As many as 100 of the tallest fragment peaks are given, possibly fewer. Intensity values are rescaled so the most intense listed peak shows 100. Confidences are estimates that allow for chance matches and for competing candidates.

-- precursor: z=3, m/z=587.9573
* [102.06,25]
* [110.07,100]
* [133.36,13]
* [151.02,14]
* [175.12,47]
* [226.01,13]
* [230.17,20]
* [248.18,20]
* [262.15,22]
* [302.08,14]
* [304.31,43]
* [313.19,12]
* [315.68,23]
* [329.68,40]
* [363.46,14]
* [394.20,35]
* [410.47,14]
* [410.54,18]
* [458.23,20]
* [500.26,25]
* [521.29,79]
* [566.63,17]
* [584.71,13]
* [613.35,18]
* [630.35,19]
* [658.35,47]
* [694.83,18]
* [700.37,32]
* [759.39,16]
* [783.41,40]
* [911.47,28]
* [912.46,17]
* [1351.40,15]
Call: (+229.16)-YQHEQM(+15.99)SITHSR, confident
Modifications: a TMT 6/10/11-plex tag on the N-terminus and oxidation on M6
Share of listed intensity explained: 67%
Bonds covered: 9 of 11
Precursor neutral mass: 1760.850 Da
Order taken from the database: Y1-Q2, T9-H10
Peak annotations:
- imm(E), 102.06
- imm(H), 110.07
- y1, 175.12
- whole tag, 230.17
- y2, 262.15
- b3^2+, 329.68
- b4^2+, 394.20
- b5^2+, 458.23
- y4, 500.26
- b2, 521.29
- y5, 613.35
- a3, 630.35
- b3, 658.35
- y6, 700.37
- y7-64, 783.41
- y8-64, 911.47

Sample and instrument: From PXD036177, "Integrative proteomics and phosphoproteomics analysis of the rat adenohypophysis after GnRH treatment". The sample comes from Rattus norvegicus. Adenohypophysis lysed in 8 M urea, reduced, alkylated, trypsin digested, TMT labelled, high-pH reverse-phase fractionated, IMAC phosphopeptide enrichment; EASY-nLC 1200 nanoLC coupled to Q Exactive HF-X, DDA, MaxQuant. Sample conditions: material: adenohypophysis; multiplexed conditions: negative control and GnRH (gonadorelin) treated. Digestion of the proteins employed trypsin. Peptides were fragmented with HCD.